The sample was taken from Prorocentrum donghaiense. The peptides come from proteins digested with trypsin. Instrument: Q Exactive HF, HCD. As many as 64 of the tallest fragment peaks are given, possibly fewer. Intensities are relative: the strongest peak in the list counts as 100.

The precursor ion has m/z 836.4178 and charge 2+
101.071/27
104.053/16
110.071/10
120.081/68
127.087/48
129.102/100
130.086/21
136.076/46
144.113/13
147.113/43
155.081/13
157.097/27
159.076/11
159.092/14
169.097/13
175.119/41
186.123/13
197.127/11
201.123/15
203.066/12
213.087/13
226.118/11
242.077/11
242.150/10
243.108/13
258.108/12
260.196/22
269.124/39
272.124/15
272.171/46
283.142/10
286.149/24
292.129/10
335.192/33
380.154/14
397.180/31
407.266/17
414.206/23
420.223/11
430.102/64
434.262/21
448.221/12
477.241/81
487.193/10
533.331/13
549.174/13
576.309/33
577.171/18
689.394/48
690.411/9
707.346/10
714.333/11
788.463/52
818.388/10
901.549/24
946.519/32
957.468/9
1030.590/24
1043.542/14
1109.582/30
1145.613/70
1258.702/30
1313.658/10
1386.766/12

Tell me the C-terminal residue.
Lysine [K].

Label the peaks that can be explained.
ion	m/z
y1 +K	147.113
y3 +ST	335.192
y4 +V	434.262
y5 +V	533.331
y9	946.519
y10 +Y	1109.582
y12 +GF	1313.658
b2 +GV	157.097
b3 +D	272.124
y1-NH3	130.086
a2	129.102
int. SGF	292.129
int. YGNL	448.221
imm(F)	120.081
imm(Y)	136.076

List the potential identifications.
GVDSGFYGNLEVVSTK, confident, 99%

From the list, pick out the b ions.
b2 and b3.

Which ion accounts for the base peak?
Peak m/z 129.102 -> a2: the first 2 residues (GV), charge 1+, minus CO.

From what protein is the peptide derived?
Nucleotide-diphospho-sugar transferase domain-containing protein (PCOR1329_LOCUS43154, A0ABN9TX37, Prorocentrum cordatum), residues 280 to 295; the same sequence is also encoded elsewhere (other genes: 4).